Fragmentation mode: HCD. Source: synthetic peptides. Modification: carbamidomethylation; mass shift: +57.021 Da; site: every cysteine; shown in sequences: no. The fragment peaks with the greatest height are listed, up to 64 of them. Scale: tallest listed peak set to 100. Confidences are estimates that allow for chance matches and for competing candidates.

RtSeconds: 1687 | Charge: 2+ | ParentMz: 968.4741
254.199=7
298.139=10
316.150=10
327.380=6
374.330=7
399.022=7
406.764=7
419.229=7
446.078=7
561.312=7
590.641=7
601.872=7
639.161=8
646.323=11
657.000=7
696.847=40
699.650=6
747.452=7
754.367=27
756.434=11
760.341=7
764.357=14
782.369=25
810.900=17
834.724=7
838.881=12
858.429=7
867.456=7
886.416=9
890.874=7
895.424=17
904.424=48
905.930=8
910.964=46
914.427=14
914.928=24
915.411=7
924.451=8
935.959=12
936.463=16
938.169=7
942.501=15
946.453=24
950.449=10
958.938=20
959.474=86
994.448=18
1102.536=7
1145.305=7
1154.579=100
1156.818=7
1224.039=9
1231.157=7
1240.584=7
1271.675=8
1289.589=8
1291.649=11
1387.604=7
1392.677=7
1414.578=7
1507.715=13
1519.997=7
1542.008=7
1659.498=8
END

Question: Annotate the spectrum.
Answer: y6 (756.434), y8 +GE (942.501), y10 +PD (1154.579), y11 +H (1291.649), y11++ (646.323), y12 +T (1392.677), y12++ (696.847), y13 +D (1507.715), y13++ (754.367), y14++ +L (810.900), y15++ +L (867.456), y16++ +S (910.964), b3 +DSL (316.150), b7 (782.369), b9 +PD (994.448), b15++ (838.881), b16++ +I (895.424), y15-H2O++ (858.429), b3-H2O (298.139), b7-H2O (764.357), b16-H2O++ (886.416), precursor-H2O++ (959.474)

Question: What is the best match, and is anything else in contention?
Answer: DSLLDTHPDGENRPEIK
P(correct): 0.99

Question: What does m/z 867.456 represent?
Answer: The ion at m/z 867.456 is y15++, corresponding to the last 15 residues (LLDTHPDGENRPEIK), charge 2+.

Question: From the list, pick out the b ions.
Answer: b3, b7, b9, b15 and b16.

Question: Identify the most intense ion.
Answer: Identity of m/z 1154.579: y10 - the last 10 residues (PDGENRPEIK), charge 1+.

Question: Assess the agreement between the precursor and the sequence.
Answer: Calculation gives m/z 968.4740, hence an error of +0.1 ppm.